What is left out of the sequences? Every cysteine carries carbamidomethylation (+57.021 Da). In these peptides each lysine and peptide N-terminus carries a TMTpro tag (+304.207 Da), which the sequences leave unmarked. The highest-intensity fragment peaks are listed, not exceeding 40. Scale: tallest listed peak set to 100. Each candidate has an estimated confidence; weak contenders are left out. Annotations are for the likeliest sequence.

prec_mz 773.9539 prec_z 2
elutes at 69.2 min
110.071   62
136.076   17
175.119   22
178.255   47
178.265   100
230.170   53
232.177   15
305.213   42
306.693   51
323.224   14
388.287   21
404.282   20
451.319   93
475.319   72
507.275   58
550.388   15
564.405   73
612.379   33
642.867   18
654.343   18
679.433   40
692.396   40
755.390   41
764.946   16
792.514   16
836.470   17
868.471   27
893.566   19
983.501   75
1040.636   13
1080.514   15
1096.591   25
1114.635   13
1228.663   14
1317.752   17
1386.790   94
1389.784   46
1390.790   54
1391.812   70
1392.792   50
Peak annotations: 305.213 (whole tag); 451.319 (y1); 507.275 (b2); 564.405 (y2); 654.343 (b3); 679.433 (y3); 755.390 (b4); 764.946 (parent-H2O++); 792.514 (y4); 868.471 (b5); 893.566 (y5); 983.501 (b6); 1040.636 (y6); 1096.591 (b7)
Peptide call: SDFTIDLK
Reliability: secure, 99%
PTMs: only the fixed ones
Formula: C58[13C]14H117N11[15N]4O21
Calculated monoisotopic mass: 1545.8900 Da
Error: +2.1 ppm
Share of listed intensity explained: 36%
Organism: Mus musculus

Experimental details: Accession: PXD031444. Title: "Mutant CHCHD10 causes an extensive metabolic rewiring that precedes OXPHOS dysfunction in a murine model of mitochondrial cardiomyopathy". Source organism: Mus musculus. Sample conditions: material: heart. The protein sample was treated with trypsin for digestion. Instrument: Orbitrap Fusion Lumos; fragmentation: HCD.